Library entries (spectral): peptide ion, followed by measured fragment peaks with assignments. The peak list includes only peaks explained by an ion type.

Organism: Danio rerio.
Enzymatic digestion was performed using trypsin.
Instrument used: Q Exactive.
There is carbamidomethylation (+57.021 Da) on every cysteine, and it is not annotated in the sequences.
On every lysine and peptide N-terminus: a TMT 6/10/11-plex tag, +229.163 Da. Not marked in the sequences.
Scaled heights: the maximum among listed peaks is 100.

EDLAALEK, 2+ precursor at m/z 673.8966
moz:230.170, ab:99, assignment:intact tag
moz:331.219, ab:10, assignment:a1
moz:359.213, ab:11, assignment:b1
moz:376.276, ab:42, assignment:y1
moz:474.240, ab:100, assignment:b2
moz:587.324, ab:36, assignment:b3
moz:618.404, ab:9, assignment:y3
moz:658.362, ab:38, assignment:b4
moz:689.441, ab:11, assignment:y4
moz:729.398, ab:49, assignment:b5
moz:760.475, ab:23, assignment:y5
moz:842.482, ab:14, assignment:b6
moz:873.558, ab:11, assignment:y6
Confidence in the match: 0.99

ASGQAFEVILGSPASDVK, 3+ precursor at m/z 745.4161
moz:120.081, ab:68, assignment:immonium F
moz:230.170, ab:18, assignment:intact tag
moz:277.119, ab:9, assignment:int FE
moz:376.276, ab:37, assignment:y1
moz:475.346, ab:43, assignment:y2
moz:573.319, ab:43, assignment:b4
moz:644.357, ab:96, assignment:b5
moz:677.407, ab:22, assignment:y4
moz:748.440, ab:17, assignment:y5
moz:791.425, ab:10, assignment:b6
moz:845.498, ab:33, assignment:y6
moz:892.474, ab:9, assignment:a7
moz:920.469, ab:100, assignment:b7
moz:989.543, ab:26, assignment:y8
moz:1019.537, ab:29, assignment:b8
Confidence in the match: 0.99

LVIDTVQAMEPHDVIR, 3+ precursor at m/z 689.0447
moz:110.072, ab:26, assignment:immonium H
moz:230.171, ab:100, assignment:intact tag
moz:235.119, ab:25, assignment:int PH
moz:343.254, ab:34, assignment:b1
moz:387.270, ab:32, assignment:y3
moz:442.322, ab:37, assignment:b2
moz:639.361, ab:27, assignment:y5
moz:670.435, ab:99, assignment:b4
moz:736.408, ab:38, assignment:y6
moz:753.471, ab:24, assignment:b5-H2O
moz:771.481, ab:92, assignment:b5
moz:870.553, ab:28, assignment:b6
Confidence in the match: 0.99